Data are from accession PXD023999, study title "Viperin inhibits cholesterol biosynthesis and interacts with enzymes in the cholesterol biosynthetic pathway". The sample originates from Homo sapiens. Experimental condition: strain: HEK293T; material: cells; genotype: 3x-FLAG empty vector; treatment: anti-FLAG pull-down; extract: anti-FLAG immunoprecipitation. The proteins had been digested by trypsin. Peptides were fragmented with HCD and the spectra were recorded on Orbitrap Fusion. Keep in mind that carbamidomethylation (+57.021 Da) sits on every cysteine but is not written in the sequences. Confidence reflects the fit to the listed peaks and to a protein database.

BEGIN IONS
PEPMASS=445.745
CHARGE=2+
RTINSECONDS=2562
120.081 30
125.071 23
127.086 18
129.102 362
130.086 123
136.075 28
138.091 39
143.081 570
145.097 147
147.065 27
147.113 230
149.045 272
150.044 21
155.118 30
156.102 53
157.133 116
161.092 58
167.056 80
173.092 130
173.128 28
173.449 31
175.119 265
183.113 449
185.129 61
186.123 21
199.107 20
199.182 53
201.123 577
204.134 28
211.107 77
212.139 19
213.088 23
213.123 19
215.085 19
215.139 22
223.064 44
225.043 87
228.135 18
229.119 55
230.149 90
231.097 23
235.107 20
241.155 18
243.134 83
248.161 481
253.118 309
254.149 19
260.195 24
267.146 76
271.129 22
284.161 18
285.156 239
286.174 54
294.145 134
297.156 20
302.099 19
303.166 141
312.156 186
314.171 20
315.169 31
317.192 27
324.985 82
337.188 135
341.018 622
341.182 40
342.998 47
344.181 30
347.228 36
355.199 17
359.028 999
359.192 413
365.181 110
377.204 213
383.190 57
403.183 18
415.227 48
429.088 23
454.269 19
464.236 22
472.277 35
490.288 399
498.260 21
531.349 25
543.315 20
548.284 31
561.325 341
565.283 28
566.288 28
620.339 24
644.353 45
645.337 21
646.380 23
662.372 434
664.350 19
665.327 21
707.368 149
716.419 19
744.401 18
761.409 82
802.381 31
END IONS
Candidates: {"EVTAIETK": "99%"}
Theoretical neutral mass: 889.4757 Da; Backbone bonds with an ion: 6 of 7; Observed mass: 889.475 Da; Residues whose order the peaks leave open: E1-V2
Matched peaks:
| m/z | ion |
|---|---|
| 129.10 | y1-18 |
| 130.09 | y1-17 |
| 147.11 | y1 |
| 201.12 | a2 |
| 211.11 | b2-18 |
| 229.12 | b2 |
| 230.15 | y2-18 |
| 248.16 | y2 |
| 312.16 | b3-18 |
| 314.17 | internal AIE |
| 344.18 | internal IET |
| 359.19 | y3-18 |
| 377.20 | y3 |
| 383.19 | b4-18 |
| 472.28 | y4-18 |
| 490.29 | y4 |
| 543.32 | y5-18 |
| 561.33 | y5 |
| 662.37 | y6 |